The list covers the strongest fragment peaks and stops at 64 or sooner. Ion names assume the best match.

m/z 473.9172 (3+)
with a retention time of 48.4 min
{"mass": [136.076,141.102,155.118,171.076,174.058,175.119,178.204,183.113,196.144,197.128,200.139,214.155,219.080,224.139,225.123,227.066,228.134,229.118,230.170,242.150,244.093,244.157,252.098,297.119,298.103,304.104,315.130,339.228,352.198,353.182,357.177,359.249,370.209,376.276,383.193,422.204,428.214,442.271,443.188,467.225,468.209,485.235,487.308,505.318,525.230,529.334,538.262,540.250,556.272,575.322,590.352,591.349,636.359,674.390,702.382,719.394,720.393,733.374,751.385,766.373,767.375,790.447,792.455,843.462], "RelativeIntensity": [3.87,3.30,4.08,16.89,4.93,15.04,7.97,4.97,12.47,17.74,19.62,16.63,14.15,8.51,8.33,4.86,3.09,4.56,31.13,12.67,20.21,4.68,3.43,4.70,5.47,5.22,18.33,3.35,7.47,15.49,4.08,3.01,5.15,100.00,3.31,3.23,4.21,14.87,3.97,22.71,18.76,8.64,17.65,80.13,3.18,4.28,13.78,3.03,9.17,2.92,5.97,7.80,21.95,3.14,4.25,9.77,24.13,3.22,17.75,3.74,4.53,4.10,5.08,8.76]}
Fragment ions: 376.276 is y1, 505.318 is y2, 636.359 is y3, 751.385 is y4, 242.150 is b2, 370.209 is b3, 485.235 is b4, 556.272 is b5, 359.249 is y1-NH3, 487.308 is y2-H2O, 244.157 is y2-H2O^2, 733.374 is y4-H2O, 224.139 is b2-H2O, 225.123 is b2-NH3, 352.198 is b3-H2O, 353.182 is b3-NH3, 467.225 is b4-H2O, 468.209 is b4-NH3, 538.262 is b5-H2O, 766.373 is b7-H2O, 214.155 is a2, 229.118 is internal ID, 244.093 is internal QD, 315.130 is internal QDA, 357.177 is internal IQD, 428.214 is internal IQDA, 230.170 is intact tag
Assignment: QIQDAIDMEK(tmt)
ID confidence: 99%
Other contenders: none found
Formula: C57[13C]4H103N14[15N]O21S
Theoretical neutral mass: 1418.7278 Da
Error: +1.4 ppm
Backbone bonds with an ion: 8 of 9
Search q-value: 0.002
Protein match: ATP synthase peripheral stalk subunit b, mitochondrial (Atp5pb, Q9CQQ7)
Location: 145-154
Observed mass: 1418.730 Da
Stretches of unproven order: Q1-I2

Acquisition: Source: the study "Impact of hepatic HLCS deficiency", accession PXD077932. Sample origin: Mus musculus. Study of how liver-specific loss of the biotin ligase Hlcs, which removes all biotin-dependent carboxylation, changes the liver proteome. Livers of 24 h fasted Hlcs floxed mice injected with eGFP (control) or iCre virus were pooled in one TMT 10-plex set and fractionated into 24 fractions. Protease: trypsin. Tandem mass spectra were obtained on Orbitrap Fusion Lumos by means of HCD fragmentation.